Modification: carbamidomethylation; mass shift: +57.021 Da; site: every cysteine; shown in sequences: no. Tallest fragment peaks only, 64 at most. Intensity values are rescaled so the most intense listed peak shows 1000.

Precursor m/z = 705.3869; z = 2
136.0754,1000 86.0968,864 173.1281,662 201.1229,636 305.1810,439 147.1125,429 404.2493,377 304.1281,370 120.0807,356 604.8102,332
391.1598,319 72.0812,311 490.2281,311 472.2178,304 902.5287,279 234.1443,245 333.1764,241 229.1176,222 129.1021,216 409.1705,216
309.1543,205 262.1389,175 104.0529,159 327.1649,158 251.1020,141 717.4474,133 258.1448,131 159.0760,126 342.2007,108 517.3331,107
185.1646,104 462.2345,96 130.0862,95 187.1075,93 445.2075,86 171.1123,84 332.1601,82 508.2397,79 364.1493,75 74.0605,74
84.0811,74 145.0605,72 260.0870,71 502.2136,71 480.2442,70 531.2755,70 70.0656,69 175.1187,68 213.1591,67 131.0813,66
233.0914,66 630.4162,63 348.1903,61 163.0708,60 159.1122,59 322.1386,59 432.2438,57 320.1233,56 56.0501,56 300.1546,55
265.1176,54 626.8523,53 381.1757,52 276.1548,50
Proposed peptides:
#1 GTYSVGQSLIVASK	confident, 99%
Modified residues: none; Monoisotopic mass: 1408.7562 Da; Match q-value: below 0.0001; Taxon: Cryptococcus neoformans; Observed mass: 1408.759 Da
Peak annotations: 136.08 (immonium Y), 86.10 (immonium L/I), 173.13 (int(SL-CO)), 201.12 (int(SL)), 305.18 (y3), 147.11 (y1), 404.25 (y4), 304.13 (b3-H2O), 391.16 (b4-H2O), 72.08 (immonium V), 490.23 (b5-H2O), 902.53 (y9), 234.14 (y2), 129.10 (y1-H2O), 409.17 (b4), 251.10 (int(YS)), 717.45 (y7), 258.14 (int(VAS)), 159.08 (b2), 517.33 (y5), 185.16 (int(IV-CO)), 130.09 (y1-NH3), 187.11 (int(SV)), 171.11 (int(VA)), 508.24 (b5), 74.06 (immonium T), 84.08 (immonium K-NH3), 480.24 (a5), 213.16 (int(IV)), 131.08 (a2), 233.09 (int(YS-H2O)), 630.42 (y6), 159.11 (int(SV-CO)), 322.14 (b3), 265.12 (int(TY)), 381.18 (a4)

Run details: The sample was prepared from Cryptococcus neoformans VNI. Experimental condition: strain: clinical isolate 2807 (VNI); material: cytoplasmic protein extract of yeast cells; medium: minimal medium. Proteins were cut into peptides with trypsin. Instrument: Q Exactive HF.